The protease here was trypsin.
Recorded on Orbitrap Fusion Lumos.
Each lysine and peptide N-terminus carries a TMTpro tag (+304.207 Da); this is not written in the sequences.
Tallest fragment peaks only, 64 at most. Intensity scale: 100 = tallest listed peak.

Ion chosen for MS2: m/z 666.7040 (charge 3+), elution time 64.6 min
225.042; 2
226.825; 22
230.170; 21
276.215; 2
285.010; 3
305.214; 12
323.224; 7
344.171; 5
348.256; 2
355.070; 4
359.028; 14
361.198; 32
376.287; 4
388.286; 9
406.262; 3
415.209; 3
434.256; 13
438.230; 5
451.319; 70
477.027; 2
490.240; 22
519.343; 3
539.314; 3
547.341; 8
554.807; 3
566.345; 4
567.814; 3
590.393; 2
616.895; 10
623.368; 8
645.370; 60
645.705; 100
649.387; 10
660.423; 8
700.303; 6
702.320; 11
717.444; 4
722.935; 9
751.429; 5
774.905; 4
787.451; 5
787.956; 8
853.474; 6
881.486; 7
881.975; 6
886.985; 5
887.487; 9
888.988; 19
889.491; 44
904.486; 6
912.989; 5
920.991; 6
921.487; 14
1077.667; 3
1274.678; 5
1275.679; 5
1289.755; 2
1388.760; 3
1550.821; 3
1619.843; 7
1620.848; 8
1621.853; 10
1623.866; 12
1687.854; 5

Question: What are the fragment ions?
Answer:
cleaved tag: 305.214
y2-NH3: 344.171
y2: 361.198
a1: 406.262
b1: 434.256
y3: 490.240
a2: 519.343
b2: 547.341
y6²⁺: 567.814
precursor-CH4SO³⁺: 645.370
precursor-CH4SO³⁺ M+1: 645.705
b3: 660.423
y5: 702.320
b4: 717.444
y8-CH4SO: 1274.678
y8-CH4SO M+1: 1275.679

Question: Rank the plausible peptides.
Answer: ELLGM[Oxidation]KPDEWR
Est. probability: 99%
Other candidates: none

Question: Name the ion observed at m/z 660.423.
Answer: m/z 660.423 is due to b3, that is, the first 3 residues (ELL), charge 1+.

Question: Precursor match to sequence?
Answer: The deviation from the calculated m/z of 666.7040 is 0.0 ppm.

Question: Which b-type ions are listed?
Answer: b1, b2, b3 and b4.

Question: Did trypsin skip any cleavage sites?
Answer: Missed cleavages: none.